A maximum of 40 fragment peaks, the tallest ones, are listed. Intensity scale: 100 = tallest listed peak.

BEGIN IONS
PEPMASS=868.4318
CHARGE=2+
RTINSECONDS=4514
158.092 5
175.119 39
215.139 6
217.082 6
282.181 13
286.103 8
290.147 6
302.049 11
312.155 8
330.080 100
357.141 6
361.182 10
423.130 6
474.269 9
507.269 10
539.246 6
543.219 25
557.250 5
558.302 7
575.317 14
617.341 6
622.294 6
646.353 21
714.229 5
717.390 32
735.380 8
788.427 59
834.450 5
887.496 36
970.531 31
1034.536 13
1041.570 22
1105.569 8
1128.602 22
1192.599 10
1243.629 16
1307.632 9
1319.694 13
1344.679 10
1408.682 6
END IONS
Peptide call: [Formyl]-VSITDSAM[Oxidation]VAAATLADR [highly likely]
Modifications: formylation on the N-terminus and oxidation on M8; Formula: C71H122N20O28S; Monoisotopic mass: 1734.8458 Da; Precursor error: +1.9 ppm; Share of listed intensity explained: 61%; Bond coverage: 14 of 16; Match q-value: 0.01; Organism: Mycolicibacterium smegmatis; Precursor neutral mass: 1734.849 Da; Residues the ladder does not order: V1-I3
Assigned peaks: 158.092 -> y1-NH3+ | 175.119 -> y1+ | 215.139 -> int IT | 217.082 -> int TD | 290.147 -> y2+ | 361.182 -> y3+ | 474.269 -> y4+ | 575.317 -> y5+ | 646.353 -> y6+ | 717.390 -> y7+ | 788.427 -> y8+ | 887.496 -> y9+ | 970.531 -> y10-CH4SO+ | 1034.536 -> y10+ | 1041.570 -> y11-CH4SO+ | 1105.569 -> y11+ | 1128.602 -> y12-CH4SO+ | 1192.599 -> y12+ | 1243.629 -> y13-CH4SO+ | 1307.632 -> y13+ | 1344.679 -> y14-CH4SO+ | 1408.682 -> y14+

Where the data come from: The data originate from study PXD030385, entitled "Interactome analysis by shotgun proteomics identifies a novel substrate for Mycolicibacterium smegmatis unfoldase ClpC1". Sample organism: Mycolicibacterium smegmatis MC2 155. Digestion enzyme: trypsin. The spectra were recorded on Q Exactive.